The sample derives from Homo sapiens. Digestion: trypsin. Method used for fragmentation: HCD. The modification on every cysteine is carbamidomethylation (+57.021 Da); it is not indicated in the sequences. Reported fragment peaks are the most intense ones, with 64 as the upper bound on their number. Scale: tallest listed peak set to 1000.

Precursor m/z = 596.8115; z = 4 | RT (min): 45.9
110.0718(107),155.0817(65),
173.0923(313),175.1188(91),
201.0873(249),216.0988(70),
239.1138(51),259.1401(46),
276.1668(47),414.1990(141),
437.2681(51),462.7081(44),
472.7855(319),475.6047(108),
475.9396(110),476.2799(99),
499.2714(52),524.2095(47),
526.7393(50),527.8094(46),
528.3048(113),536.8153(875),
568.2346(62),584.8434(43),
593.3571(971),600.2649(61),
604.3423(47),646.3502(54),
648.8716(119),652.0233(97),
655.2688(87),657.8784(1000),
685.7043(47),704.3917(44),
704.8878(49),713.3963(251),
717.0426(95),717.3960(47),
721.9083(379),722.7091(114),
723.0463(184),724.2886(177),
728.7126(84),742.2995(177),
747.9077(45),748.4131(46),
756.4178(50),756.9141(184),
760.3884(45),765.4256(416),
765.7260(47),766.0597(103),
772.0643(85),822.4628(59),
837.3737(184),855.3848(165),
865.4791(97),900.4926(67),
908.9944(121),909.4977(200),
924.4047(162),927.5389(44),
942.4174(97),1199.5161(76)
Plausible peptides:
* AEETHSSLSQELQARLQTVTR - 0.99
Modifications: none
Theoretical neutral mass: 2383.2092 Da
Matched intensity: 84%
Backbone bonds with an ion: 17 of 20
Protein: Coiled-coil domain-containing protein 89 (CCDC89, Q8N998)
Protein's organism: Homo sapiens
Interpreted peaks: 110.0718 [imm(H)]; 173.0923 [a2]; 175.1188 [y1]; 201.0873 [b2]; 216.0988 [internal SQ]; 239.1138 [internal TH]; 259.1401 [y2-NH3]; 276.1668 [y2]; 437.2681 [y7++]; 462.7081 [b9-H2O++]; 472.7855 [y8++]; 476.2799 [y4]; 526.7393 [b10-H2O++]; 527.8094 [y9-H2O++]; 528.3048 [y9-NH3++]; 536.8153 [y9++]; 568.2346 [b5]; 584.8434 [y10-NH3++]; 593.3571 [y10++]; 600.2649 [b11++]; 604.3423 [y5]; 648.8716 [y11-H2O++]; 652.0233 [y17+++]; 655.2688 [b6]; 657.8784 [y11++]; 685.7043 [y18+++]; 713.3963 [y12-NH3++]; 721.9083 [y12++]; 724.2886 [b7-H2O]; 728.7126 [y19+++]; 742.2995 [b7]; 756.4178 [y13-H2O++]; 756.9141 [y13-NH3++]; 765.4256 [y13++]; 837.3737 [b8-H2O]; 855.3848 [b8]; 865.4791 [y15++]; 900.4926 [y16-NH3++]; 908.9944 [y16++]; 909.4977 [y16++ M+1]; 924.4047 [b9-H2O]; 927.5389 [y8-NH3]; 942.4174 [b9]; 1199.5161 [b11]